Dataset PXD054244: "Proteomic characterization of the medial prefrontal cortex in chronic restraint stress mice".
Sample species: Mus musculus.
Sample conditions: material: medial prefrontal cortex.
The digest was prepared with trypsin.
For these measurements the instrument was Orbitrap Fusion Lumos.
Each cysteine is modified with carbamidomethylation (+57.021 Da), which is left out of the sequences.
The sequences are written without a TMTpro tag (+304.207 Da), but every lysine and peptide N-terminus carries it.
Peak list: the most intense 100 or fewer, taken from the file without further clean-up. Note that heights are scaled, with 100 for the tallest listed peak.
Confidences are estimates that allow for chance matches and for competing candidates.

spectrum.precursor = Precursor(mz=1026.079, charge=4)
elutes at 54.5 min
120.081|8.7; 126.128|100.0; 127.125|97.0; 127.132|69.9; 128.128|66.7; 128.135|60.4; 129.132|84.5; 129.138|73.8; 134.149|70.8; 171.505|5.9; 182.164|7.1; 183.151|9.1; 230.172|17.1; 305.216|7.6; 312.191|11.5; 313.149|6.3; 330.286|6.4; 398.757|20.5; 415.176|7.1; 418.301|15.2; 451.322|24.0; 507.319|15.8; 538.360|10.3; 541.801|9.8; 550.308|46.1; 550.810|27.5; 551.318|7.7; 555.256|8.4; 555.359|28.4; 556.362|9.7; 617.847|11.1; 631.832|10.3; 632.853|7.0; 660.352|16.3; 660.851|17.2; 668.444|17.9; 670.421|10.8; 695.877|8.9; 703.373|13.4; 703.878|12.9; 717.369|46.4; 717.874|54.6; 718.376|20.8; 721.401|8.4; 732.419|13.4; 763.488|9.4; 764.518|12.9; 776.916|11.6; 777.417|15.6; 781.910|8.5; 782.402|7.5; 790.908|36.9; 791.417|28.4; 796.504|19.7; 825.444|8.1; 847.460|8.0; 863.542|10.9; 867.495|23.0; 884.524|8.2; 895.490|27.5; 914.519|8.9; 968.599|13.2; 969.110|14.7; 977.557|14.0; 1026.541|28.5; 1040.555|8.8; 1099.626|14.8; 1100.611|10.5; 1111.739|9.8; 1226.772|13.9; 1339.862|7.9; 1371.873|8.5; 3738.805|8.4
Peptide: LHLQSTDYGNFLANEASPLTVSVIDDKLK (secure)
Modifications: only the fixed ones; Calculated monoisotopic mass: 4100.2615 Da; Matched intensity: 76%; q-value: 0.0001; Source protein: V-type proton ATPase subunit d 1 (Atp6v0d1, P51863); Protein positions: 47-75; Species: Mus musculus; Observed mass: 4100.287 Da; Residues whose order the peaks leave open: S5-D7, A13-S17, P18-L19, T20-V21, S22-V23, D26-L28
Peaks accounted for:
451.322: y1
1111.739: y4
1226.772: y5
1339.862: y6
670.421: y6^2
763.488: y8^2
863.542: y10^2
968.599: y12^2
418.301: b1
555.359: b2
668.444: b3
796.504: b4
398.757: b4^2
1099.626: b7
550.308: b7^2
631.832: b8^2
660.352: b9^2
717.369: b10^2
790.908: b11^2
847.460: b12^2
541.801: b7-NH3^2
781.910: b11-H2O^2
782.402: b11-NH3^2
312.191: internal-PLT
120.081: imm F
305.216: whole tag
126.128: reporter ion
127.125: reporter ion
127.132: reporter ion
128.128: reporter ion
128.135: reporter ion
129.132: reporter ion
129.138: reporter ion
134.149: reporter ion
550.810: b7^2 iso1
556.362: b2 iso1
660.851: b9^2 iso1
717.874: b10^2 iso1
718.376: b10^2 iso2
791.417: b11^2 iso1